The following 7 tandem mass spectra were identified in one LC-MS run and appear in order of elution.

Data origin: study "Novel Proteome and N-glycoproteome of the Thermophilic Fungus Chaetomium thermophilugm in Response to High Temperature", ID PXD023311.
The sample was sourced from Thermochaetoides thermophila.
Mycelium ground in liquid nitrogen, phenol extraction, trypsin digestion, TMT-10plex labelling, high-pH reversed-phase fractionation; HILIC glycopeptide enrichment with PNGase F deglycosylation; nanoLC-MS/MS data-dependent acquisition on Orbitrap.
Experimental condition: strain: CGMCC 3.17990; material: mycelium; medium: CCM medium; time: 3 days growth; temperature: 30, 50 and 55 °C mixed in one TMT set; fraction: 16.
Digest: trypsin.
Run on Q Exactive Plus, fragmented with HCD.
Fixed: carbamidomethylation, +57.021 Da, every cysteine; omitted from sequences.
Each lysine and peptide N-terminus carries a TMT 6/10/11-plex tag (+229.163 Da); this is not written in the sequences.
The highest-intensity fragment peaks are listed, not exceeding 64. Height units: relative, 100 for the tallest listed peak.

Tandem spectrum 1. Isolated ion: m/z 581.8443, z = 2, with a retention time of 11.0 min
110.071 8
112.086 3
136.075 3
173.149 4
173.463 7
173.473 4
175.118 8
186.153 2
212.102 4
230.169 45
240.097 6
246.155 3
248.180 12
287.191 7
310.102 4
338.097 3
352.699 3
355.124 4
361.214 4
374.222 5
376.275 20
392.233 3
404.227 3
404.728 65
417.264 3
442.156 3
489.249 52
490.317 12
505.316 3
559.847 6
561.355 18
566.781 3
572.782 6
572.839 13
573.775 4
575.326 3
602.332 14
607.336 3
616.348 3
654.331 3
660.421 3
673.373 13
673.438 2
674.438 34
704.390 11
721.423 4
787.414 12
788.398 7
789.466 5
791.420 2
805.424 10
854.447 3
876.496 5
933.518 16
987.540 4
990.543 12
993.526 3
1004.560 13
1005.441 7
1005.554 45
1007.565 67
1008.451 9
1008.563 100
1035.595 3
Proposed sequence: GSDIANK, 99%
Precursor error: -1.6 ppm
Share of listed intensity explained: 33%
Annotated peaks: 230.169 -> whole tag | 287.191 -> b1 | 374.222 -> b2 | 376.275 -> y1 | 489.249 -> b3 | 490.317 -> y2 | 561.355 -> y3 | 572.839 -> precursor-H2O++ | 602.332 -> b4 | 673.373 -> b5 | 674.438 -> y4 | 787.414 -> b6 | 789.466 -> y5 | 876.496 -> y6

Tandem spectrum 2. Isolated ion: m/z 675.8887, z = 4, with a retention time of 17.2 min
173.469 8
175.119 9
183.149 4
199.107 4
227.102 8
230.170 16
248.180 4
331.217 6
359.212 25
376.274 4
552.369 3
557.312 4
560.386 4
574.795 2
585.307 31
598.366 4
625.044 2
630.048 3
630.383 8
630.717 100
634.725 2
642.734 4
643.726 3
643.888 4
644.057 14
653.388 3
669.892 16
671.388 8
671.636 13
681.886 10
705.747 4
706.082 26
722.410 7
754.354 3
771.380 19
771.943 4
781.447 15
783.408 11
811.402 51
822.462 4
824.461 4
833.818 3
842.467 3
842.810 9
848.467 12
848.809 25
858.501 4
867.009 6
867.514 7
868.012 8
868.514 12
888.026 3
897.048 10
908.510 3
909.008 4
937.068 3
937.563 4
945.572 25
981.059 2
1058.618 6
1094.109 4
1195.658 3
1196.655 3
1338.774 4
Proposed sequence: EPEPEPPKPLKPPLCER, 90%
Precursor error: -1.2 ppm
Share of listed intensity explained: 71%
Annotated peaks: 175.119 -> y1 | 199.107 -> internal PE-CO | 227.102 -> internal PE | 230.170 -> whole tag | 331.217 -> a1 | 359.212 -> b1 | 552.369 -> internal PPK | 557.312 -> a3 | 585.307 -> b3 | 598.366 -> y11+++ | 630.717 -> y12+++ | 644.057 -> b11+++ | 669.892 -> y9++ | 671.388 -> precursor-H2O++++ | 671.636 -> precursor-NH3++++ | 681.886 -> b8++ | 706.082 -> y14+++ | 754.354 -> y6-NH3 | 771.380 -> y6 | 781.447 -> y16+++ | 783.408 -> a5 | 811.402 -> b5 | 842.810 -> b16+++ | 897.048 -> y11++ | 945.572 -> y12++ | 1058.618 -> y14++ | 1338.774 -> y9

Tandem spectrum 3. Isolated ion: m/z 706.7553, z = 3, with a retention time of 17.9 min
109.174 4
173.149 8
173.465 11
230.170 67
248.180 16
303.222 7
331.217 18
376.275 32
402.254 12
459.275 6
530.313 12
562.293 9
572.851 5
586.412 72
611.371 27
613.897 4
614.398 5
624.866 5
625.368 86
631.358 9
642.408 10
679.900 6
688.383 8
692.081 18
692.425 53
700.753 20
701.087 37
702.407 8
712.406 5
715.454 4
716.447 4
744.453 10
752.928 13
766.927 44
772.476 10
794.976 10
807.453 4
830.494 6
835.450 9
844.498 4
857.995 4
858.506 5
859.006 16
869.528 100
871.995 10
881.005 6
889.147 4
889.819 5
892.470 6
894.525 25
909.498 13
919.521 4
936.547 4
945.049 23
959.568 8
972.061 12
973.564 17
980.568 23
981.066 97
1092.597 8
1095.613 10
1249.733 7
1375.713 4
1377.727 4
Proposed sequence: TAGATGFGKPGEPLK, 99%
Precursor error: -0.6 ppm
Share of listed intensity explained: 60%
Annotated peaks: 230.170 -> whole tag | 303.222 -> a1 | 331.217 -> b1 | 376.275 -> y1 | 402.254 -> b2 | 459.275 -> b3 | 530.313 -> b4 | 586.412 -> y3 | 613.897 -> y7++ | 614.398 -> y7++ M+1 | 625.368 -> b9++ | 631.358 -> b5 | 642.408 -> y8++ | 688.383 -> b6 | 700.753 -> precursor-H2O+++ | 701.087 -> precursor-H2O+++ M+1 | 702.407 -> b11++ | 715.454 -> y4 | 744.453 -> y10++ | 766.927 -> b12++ | 772.476 -> y5 | 794.976 -> y11++ | 807.453 -> a7 | 830.494 -> y12++ | 835.450 -> b7 | 859.006 -> y13++ | 869.528 -> y6 | 871.995 -> b14++ | 892.470 -> b8 | 894.525 -> y14++ | 1249.733 -> b9

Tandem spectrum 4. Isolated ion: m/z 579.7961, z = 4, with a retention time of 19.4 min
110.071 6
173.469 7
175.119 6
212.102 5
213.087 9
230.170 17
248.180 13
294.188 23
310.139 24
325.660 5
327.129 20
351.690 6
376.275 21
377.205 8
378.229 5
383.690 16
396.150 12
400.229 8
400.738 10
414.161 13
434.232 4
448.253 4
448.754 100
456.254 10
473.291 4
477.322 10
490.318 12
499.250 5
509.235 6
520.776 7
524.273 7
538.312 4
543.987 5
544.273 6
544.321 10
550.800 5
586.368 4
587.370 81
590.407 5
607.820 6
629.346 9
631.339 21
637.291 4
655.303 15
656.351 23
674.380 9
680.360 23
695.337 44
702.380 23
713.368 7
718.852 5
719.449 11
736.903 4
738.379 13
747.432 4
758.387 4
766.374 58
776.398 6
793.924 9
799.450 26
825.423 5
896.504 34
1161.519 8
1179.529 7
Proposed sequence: M[Oxidation]FGNAPGGDSIQPPDPNK, 99%
Precursor error: -3.0 ppm
Share of listed intensity explained: 65%
Annotated peaks: 212.102 -> internal PN | 213.087 -> internal PD | 230.170 -> whole tag | 294.188 -> y3++ | 310.139 -> internal PPD | 327.129 -> internal DPN | 376.275 -> y1 | 377.205 -> b1 | 400.229 -> y5++ | 414.161 -> internal PGGDS | 448.754 -> y6++ | 473.291 -> y2-NH3 | 490.318 -> y2 | 524.273 -> b2 | 587.370 -> y3 | 631.339 -> b4-CH4SO | 695.337 -> b4 | 702.380 -> b5-CH4SO | 738.379 -> a5 | 766.374 -> b5 | 799.450 -> y5 | 896.504 -> y6 | 1161.519 -> b10-H2O | 1179.529 -> b10

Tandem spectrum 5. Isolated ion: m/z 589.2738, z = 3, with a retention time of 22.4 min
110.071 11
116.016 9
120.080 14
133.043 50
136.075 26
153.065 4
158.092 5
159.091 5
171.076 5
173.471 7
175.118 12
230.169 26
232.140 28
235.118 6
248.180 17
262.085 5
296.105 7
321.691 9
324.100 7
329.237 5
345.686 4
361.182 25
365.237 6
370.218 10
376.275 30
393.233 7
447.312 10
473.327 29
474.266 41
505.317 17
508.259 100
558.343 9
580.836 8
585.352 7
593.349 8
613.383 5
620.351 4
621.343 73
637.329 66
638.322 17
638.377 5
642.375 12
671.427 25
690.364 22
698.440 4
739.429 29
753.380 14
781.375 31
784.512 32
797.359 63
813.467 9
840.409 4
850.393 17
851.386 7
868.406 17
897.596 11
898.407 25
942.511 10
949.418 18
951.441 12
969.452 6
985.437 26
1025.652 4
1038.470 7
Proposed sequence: YDLCSTCYLEGR, 99%
Precursor error: -1.0 ppm
Share of listed intensity explained: 62%
Annotated peaks: 133.043 -> imm(C(cam)) | 136.075 -> imm(Y) | 158.092 -> y1-NH3 | 175.118 -> y1 | 230.169 -> whole tag | 232.140 -> y2 | 262.085 -> internal TC | 296.105 -> internal CY-CO | 324.100 -> internal CY | 361.182 -> y3 | 365.237 -> a1 | 393.233 -> b1 | 474.266 -> y4 | 508.259 -> b2 | 593.349 -> a3 | 621.343 -> b3 | 637.329 -> y5 | 753.380 -> a4 | 781.375 -> b4 | 797.359 -> y6 | 840.409 -> a5 | 850.393 -> b5-H2O | 868.406 -> b5 | 898.407 -> y7 | 951.441 -> b6-H2O | 969.452 -> b6 | 985.437 -> y8

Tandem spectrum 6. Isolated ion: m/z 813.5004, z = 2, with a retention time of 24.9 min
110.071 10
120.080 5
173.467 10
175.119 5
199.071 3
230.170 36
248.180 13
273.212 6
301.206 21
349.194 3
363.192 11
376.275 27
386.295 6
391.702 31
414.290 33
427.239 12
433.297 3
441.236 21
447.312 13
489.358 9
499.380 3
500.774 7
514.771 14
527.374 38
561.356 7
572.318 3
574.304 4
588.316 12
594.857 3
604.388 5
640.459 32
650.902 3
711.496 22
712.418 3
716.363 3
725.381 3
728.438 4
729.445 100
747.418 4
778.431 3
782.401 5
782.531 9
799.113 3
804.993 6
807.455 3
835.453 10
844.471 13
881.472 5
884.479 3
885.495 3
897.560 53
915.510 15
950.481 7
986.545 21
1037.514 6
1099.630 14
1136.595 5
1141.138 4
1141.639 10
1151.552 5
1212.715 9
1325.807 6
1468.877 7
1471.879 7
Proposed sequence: AILLAADPANAK, 99%
Precursor error: -3.4 ppm
Share of listed intensity explained: 63%
Annotated peaks: 230.170 -> whole tag | 273.212 -> a1 | 301.206 -> b1 | 376.275 -> y1 | 386.295 -> a2 | 414.290 -> b2 | 447.312 -> y2 | 499.380 -> a3 | 527.374 -> b3 | 561.356 -> y3 | 640.459 -> b4 | 711.496 -> b5 | 712.418 -> y5-NH3 | 729.445 -> y5 | 782.531 -> b6 | 804.993 -> precursor-NH3++ | 844.471 -> y6 | 897.560 -> b7 | 915.510 -> y7 | 986.545 -> y8 | 1099.630 -> y9 | 1212.715 -> y10 | 1325.807 -> y11

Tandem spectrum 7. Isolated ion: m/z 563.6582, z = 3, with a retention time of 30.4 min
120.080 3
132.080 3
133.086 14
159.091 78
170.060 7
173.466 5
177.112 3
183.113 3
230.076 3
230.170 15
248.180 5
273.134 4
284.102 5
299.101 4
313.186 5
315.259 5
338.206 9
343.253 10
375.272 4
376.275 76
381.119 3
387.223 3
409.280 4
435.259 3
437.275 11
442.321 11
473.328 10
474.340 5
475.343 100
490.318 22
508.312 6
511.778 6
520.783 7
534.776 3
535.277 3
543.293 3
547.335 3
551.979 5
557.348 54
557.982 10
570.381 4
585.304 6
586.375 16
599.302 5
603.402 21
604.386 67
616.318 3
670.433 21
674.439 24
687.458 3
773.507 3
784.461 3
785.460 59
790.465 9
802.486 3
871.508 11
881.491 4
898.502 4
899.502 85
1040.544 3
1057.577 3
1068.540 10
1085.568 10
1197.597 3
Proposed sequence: IVDIDNWEVK, 99%
Precursor error: -1.4 ppm
Share of listed intensity explained: 70%
Annotated peaks: 159.091 -> imm(W) | 230.076 -> internal DN | 230.170 -> whole tag | 315.259 -> a1 | 343.253 -> b1 | 376.275 -> y1 | 387.223 -> y4-NH3++ | 442.321 -> b2 | 475.343 -> y2 | 557.348 -> b3 | 557.982 -> precursor-NH3+++ | 586.375 -> y3-H2O | 604.386 -> y3 | 670.433 -> b4 | 785.460 -> b5 | 790.465 -> y4 | 871.508 -> a6 | 881.491 -> b6-H2O | 899.502 -> b6 | 1197.597 -> b8-NH3